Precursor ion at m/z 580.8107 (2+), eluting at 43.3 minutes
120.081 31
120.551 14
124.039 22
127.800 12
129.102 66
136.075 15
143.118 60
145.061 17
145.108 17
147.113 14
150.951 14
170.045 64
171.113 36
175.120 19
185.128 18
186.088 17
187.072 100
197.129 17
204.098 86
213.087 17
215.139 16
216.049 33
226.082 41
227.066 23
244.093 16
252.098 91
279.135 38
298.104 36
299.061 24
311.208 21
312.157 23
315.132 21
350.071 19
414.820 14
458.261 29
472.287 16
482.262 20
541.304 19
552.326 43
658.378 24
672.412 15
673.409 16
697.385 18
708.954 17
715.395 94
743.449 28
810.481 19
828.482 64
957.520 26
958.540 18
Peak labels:
204.10	y2 +NA
458.26	b4
658.38	b6 +TV
715.40	b7 +G
828.48	b8 +I
957.52	b9 +E
186.09	y2-H2O
187.07	y2-NH3
315.13	y3-H2O
311.21	b3-H2O
697.39	b7-H2O
Proposed peptide: KSIETVGIENA, very high
Mods: none
Intensity explained: 33%
Bond coverage: 5 of 10

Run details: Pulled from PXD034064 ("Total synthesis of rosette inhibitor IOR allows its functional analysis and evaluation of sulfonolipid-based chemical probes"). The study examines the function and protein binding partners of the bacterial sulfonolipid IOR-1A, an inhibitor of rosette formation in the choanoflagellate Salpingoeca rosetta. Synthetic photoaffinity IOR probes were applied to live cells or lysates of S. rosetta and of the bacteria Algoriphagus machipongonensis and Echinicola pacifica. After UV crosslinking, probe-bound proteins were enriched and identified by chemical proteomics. Cleavage enzyme: trypsin.